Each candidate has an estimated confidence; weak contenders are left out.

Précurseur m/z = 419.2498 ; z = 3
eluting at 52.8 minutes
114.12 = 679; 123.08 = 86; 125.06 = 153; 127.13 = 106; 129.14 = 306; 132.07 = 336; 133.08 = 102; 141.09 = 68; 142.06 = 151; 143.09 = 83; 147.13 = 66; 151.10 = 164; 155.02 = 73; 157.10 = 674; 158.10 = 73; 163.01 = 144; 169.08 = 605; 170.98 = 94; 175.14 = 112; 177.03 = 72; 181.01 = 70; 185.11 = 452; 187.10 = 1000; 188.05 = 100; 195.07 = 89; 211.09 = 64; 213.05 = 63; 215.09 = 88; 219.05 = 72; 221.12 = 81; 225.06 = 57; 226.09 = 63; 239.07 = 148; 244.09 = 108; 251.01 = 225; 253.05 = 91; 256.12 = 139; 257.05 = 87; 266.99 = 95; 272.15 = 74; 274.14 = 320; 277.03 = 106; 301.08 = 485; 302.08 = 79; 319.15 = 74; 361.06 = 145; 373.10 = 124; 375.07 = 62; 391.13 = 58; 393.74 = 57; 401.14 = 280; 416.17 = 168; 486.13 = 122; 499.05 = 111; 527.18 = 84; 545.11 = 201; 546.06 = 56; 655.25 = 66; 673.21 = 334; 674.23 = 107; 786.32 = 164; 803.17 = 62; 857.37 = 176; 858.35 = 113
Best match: TIALAIKEDGPK
Confidence: almost certain, 99%
Chemical formula: C56H98N14O18
Calculated monoisotopic mass: 1254.7184 Da
Intensity explained: 33%
Bond coverage: 9 of 11
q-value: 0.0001
From protein: Uncharacterized protein ORF78 (ORF78, F1D1A0)
Protein positions: 178-189
Measured neutral mass: 1254.728 Da
Order not shown by the fragments: T1-I2, A3-L4
Ions assigned:
m/z 147.13: y1
m/z 151.10: y3^2+
m/z 187.10: a2
m/z 215.09: b2
m/z 225.06: y6^3+
m/z 226.09: y2-H2O
m/z 244.09: y2
m/z 301.08: y3
m/z 393.74: y7^2+
m/z 416.17: y4
m/z 527.18: y5-H2O
m/z 545.11: y5
m/z 546.06: y5 iso1
m/z 655.25: y6-H2O
m/z 673.21: y6
m/z 674.23: y6 iso1
m/z 786.32: y7
m/z 857.37: y8
m/z 858.35: y8 iso1

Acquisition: Species listed for the study: Vibrio cholerae O1 biovar El Tor str. N16961 and Vibrio phage ICP1_2006_E. Sample conditions: strain: ICP1_2006_Dha_E deltaCRISPR deltacas2-3; material: purified ICP1 virions; genotype: PLE-negative host; treatment: infection with ICP1_2006_Dha_E deltaCRISPR deltacas2-3 at MOI 2.5. Digestion was done with trypsin. Instrument used: Orbitrap Fusion Lumos. Fragmentation used: HCD. Expect fragment mass errors of up to 0.5 m/z.